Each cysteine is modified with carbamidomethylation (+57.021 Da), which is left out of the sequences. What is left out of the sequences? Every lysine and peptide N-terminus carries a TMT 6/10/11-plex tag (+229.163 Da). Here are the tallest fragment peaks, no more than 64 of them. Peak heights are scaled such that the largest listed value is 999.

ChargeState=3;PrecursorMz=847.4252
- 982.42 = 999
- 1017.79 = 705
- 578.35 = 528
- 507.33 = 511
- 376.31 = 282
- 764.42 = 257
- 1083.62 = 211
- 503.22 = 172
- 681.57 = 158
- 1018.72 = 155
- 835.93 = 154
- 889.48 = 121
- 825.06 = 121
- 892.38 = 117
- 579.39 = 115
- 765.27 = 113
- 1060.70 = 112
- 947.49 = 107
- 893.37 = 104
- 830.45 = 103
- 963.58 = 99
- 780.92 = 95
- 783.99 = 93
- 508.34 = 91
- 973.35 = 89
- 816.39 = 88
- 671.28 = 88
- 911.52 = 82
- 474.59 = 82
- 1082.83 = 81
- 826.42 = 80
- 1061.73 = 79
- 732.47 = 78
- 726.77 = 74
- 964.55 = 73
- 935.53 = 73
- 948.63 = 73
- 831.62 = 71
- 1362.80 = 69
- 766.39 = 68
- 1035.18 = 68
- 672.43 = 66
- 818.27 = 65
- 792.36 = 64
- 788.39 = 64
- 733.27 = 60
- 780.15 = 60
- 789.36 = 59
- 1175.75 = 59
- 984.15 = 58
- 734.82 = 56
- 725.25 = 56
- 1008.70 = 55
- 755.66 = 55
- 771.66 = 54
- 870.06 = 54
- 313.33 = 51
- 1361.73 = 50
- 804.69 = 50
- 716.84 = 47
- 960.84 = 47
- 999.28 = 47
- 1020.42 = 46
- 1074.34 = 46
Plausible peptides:
* CIPAFEIDGESEAQWAMK (0.99)
Modified residues: only the fixed ones | From protein: Uncharacterized protein (PAPYR_364, A0ABQ8V0F4) | Residues: 42-59 | Observed mass: 2539.254 Da | Residues whose order the peaks leave open: C1-I2, P3-A4, F5-E6, G9-E10, S11-E12
Peak assignments: y1 = 376.31, b2 = 503.22, y2 = 507.33, y2 iso1 = 508.34, y3 = 578.35, y3 iso1 = 579.39, b4 = 671.28, b10^2 = 681.57, y4 = 764.42, y4 iso1 = 765.27, y12-H2O^2 = 788.39, b13^2 = 825.06, y5 = 892.38, y14^2 = 935.53, b6 = 947.49, b6 iso1 = 948.63, y6 = 963.58, y6 iso1 = 964.55, b15^2 = 982.42, b16^2 = 1017.79, b7 = 1060.70, b7 iso1 = 1061.73, b17^2 = 1082.83, b8 = 1175.75, b10 = 1361.73

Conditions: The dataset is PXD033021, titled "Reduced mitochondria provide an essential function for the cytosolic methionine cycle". The sample comes from Paratrimastix pyriformis. Sample conditions: material: cells; tmt channels: differential centrifugation subcellular fractions (LOPIT). The protease here was trypsin. MS/MS on Orbitrap Fusion, fragmentation by CID. Fragment tolerance: 0.5 m/z.